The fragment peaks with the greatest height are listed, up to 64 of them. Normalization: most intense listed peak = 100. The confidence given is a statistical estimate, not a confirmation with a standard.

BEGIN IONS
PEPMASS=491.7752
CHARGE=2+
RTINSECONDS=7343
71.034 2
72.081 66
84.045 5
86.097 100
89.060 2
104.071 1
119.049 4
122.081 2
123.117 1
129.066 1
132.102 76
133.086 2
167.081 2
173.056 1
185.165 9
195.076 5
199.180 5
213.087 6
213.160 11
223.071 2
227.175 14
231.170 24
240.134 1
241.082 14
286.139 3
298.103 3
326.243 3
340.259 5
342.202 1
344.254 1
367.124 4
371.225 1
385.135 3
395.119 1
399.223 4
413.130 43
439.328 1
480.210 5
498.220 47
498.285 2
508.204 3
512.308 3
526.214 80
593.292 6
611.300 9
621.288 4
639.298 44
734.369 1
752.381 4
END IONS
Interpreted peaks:
* 132.102 = y1
* 231.170 = y2
* 344.254 = y3
* 241.082 = b2
* 298.103 = b3
* 413.130 = b4
* 526.214 = b5
* 639.298 = b6
* 752.381 = b7
* 213.160 = y2-18
* 326.243 = y3-18
* 439.328 = y4-18
* 223.071 = b2-18
* 395.119 = b4-18
* 508.204 = b5-18
* 621.288 = b6-18
* 734.369 = b7-18
* 84.045 = a1
* 213.087 = a2
* 385.135 = a4
* 498.220 = a5
* 611.300 = a6
* 173.056 = int(GD)
* 199.180 = int(II-28)
* 227.175 = int(II)
* 286.139 = int(GDI)
* 340.259 = int(IIL)
* 342.202 = int(DII)
* 399.223 = int(GDII)
* 72.081 = immonium V
* 86.097 = immonium L/I
Candidate sequences:
  (pyro)-QEGDIILVL [0.99]
Mods: cyclisation to pyroglutamate on the N-terminus; Precursor mass error: -2.5 ppm; Intensity explained: 92%; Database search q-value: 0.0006; From protein: Neutrophil cytosol factor 2 (NCF2, P19878); Position in protein: 479-487; Precursor neutral mass: 981.536 Da

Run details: Sample species: Homo sapiens. Conditions of this sample: strain: HMy2.C1R transfected with HLA-B*40:02; material: B lymphoblastoid cells; extract: HLA class I-bound peptides (W6/32 immunoaffinity, acid elution). Data were acquired on peptides that had not been treated with a protease. Fragmentation by HCD; spectra measured on Q Exactive.